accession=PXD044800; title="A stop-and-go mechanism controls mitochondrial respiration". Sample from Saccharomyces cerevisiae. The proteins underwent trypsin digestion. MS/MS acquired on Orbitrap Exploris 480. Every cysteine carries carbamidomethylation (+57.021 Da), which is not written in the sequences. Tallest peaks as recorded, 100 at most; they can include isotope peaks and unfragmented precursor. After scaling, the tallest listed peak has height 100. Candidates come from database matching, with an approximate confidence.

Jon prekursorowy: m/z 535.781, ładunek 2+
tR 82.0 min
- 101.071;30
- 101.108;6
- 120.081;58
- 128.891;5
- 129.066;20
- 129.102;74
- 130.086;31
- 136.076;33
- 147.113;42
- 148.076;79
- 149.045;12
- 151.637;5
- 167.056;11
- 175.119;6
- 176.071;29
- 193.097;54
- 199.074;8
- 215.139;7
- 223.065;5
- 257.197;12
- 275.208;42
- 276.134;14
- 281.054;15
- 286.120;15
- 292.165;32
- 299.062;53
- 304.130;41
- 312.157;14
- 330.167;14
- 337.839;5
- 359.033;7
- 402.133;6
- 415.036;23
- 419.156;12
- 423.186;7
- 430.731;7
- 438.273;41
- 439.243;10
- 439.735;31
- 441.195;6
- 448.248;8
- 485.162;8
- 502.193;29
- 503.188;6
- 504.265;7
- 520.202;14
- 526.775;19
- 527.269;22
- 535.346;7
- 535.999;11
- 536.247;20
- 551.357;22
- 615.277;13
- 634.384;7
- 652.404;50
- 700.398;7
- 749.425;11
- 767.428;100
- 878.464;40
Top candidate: (fo)-FQDTLYKK
Reliability: 0.90
Chemical formula: C50H75N11O15 | Calculated mass: 1069.5444 Da | Bond coverage: 7 of 7 | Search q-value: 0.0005 | Protein match: Cytochrome b-c1 complex subunit 10, mitochondrial (QCR10, P37299) | Position in protein: 51-58 | Organism: Saccharomyces cerevisiae | Order not fixed by the main ion series: none
Marked peaks: imm(Q) (101.071) | imm(K) (101.108) | imm(F) (120.081) | y1-H2O (129.102) | y1-NH3 (130.086) | imm(Y) (136.076) | y1 (147.113) | a1 (148.076) | b1 (176.071) | internal TL (215.139) | y2-H2O (257.197) | y2 (275.208) | a2 (276.134) | b2-H2O (286.120) | internal YK (292.165) | b2 (304.130) | internal DTL-H2O (312.157) | internal DTL (330.167) | b3-NH3 (402.133) | b3 (419.156) | y3 (438.273) | y7-H2O++ (439.243) | y7-NH3++ (439.735) | y7++ (448.248) | b4-H2O (502.193) | b4 (520.202) | parent-H2O++ (526.775) | parent-NH3++ (527.269) | y4 (551.357) | b5-H2O (615.277) | y5 (652.404) | y6-H2O (749.425) | y6 (767.428) | y7-NH3 (878.464)